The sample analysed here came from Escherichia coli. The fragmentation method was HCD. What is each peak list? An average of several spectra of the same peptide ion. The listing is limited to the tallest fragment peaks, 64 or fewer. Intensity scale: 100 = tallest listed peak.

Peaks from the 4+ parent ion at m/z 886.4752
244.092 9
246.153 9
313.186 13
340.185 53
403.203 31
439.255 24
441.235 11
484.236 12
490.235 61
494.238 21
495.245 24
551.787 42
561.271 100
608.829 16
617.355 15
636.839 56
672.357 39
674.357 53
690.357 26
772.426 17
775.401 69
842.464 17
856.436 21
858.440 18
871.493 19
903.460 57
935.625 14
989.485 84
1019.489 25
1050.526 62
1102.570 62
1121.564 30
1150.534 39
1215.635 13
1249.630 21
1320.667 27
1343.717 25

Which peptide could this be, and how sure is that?
DQLHPVPAMLLGALNLTPIEVAQAFQTIASGGNR
Confidence in the match: 99%
Next best: nothing close

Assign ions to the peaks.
[(244.092, "b2"), (340.185, "int. PIE"), (403.203, "y4"), (439.255, "int. PIEV"), (441.235, "int. TPIE"), (490.235, "y5"), (494.238, "b4"), (495.245, "b9++"), (551.787, "b10++"), (561.271, "y6"), (636.839, "b12++"), (672.357, "b13++"), (674.357, "y7"), (690.357, "b6"), (775.401, "y8"), (842.464, "b16++"), (858.440, "b8"), (903.460, "y9"), (989.485, "b9"), (1050.526, "y10"), (1102.570, "b10"), (1121.564, "y11"), (1215.635, "b11"), (1249.630, "y12"), (1320.667, "y13"), (1343.717, "b13")]

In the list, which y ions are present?
y4, y5, y6, y7, y8, y9, y10, y11, y12 and y13.

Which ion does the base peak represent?
You are looking at y6 at m/z 561.271, which corresponds to the last 6 residues (ASGGNR), charge 1+.

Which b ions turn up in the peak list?
b2, b4, b6, b8, b9, b10, b11, b12, b13 and b16.